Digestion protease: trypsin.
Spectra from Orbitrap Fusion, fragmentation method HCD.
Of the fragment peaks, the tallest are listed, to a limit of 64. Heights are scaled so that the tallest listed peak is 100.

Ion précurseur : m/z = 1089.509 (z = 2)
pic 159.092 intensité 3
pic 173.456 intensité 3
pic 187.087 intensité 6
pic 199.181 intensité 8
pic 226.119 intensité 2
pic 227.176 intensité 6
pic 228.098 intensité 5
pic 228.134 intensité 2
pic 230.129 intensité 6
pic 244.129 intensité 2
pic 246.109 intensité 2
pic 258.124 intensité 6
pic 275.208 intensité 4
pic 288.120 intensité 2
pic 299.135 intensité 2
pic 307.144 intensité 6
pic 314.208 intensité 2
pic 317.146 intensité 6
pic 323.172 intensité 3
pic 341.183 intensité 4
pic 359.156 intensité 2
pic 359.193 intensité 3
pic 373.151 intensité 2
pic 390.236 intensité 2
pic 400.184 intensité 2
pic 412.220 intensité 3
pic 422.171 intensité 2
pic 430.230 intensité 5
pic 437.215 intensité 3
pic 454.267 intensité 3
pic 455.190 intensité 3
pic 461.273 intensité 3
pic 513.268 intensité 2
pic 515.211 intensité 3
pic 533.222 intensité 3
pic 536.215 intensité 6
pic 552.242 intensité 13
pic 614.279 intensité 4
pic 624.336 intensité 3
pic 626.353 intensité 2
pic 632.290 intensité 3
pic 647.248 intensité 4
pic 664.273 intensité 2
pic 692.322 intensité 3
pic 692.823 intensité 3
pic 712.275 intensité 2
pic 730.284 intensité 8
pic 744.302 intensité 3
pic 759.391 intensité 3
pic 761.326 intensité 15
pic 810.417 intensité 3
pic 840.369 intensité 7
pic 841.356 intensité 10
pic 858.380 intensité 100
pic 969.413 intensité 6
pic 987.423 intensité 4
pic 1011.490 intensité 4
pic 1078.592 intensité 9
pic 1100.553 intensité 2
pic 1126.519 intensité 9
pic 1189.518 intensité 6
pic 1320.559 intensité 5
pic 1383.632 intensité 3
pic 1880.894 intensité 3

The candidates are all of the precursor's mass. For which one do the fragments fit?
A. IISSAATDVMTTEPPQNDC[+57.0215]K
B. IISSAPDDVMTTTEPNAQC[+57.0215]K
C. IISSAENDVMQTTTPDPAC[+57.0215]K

Option A, IISSAATDVMTTEPPQNDC[+57.0215]K. b and y ions that find a matching peak: 12 for A, 3 for B and 3 for C.

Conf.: 99%
Matched peaks:
- y7, 858.380
- y6, 761.326
- PPQND internal, 552.242
- y7-NH3, 841.356
- a2, 199.181
- y7-H2O, 840.369
- y10, 1189.518
- y2, 307.144
- y8-H2O, 969.413
- SSAA internal, 317.146
- y4, 536.215
- b2, 227.176
- y11, 1320.559
- SSA-H2O internal, 228.098
- y5-NH3, 647.248
- y8, 987.423
- PPQ internal, 323.172
- PQND internal, 455.190
- b8, 759.391
- ISSA internal, 359.193
- PPQN internal, 437.215
- y6-NH3, 744.302
- b5-H2O, 454.267
- PQ internal, 226.119
- y3, 422.171
- y5, 664.273
- SSA internal, 246.109
- ATD internal, 288.120
- PPQNDC[+57.0215] internal, 712.275
- b7-H2O, 626.353
- b3, 314.208
- AATD internal, 359.156
- AAT internal, 244.129